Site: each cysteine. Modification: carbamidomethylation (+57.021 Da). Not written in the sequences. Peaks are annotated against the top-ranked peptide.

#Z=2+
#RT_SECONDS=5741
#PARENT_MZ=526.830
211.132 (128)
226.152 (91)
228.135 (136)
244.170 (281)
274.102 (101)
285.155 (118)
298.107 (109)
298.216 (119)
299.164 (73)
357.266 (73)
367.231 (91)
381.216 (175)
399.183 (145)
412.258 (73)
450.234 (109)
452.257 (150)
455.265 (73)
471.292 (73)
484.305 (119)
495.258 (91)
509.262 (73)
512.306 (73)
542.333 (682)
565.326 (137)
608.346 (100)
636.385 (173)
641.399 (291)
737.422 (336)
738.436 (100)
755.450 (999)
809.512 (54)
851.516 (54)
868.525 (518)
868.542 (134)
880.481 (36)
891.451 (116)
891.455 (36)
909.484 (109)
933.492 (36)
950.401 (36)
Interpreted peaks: internal LN = 228.135 | y2 = 244.170 | internal NVA = 285.155 | b3 = 298.216 | b4 = 412.258 | y4 = 471.292 | y5 = 542.333 | b6-NH3 = 565.326 | y6 = 641.399 | y7 = 755.450 | y8-NH3 = 851.516 | y8 = 868.525
Proposed peptide: ALLNVANLPK
Certainty: high
PTMs: none | Molecular formula: C48H85N13O13 | Cleavages seen: 6 of 9 | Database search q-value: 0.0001 | Neutral mass: 1051.645 Da | Residues the ladder does not order: A1-L2, N7-L8, P9-K10

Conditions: The analysed material came from Xenopus laevis. Recorded for this sample: material: chromatin immunoprecipitate from sperm nuclei replicated in egg extract; extract: formaldehyde cross-linked chromatin immunoprecipitation, in-gel tryptic digest. Peptides were generated by digestion with trypsin. Instrument of acquisition: TripleTOF 4600.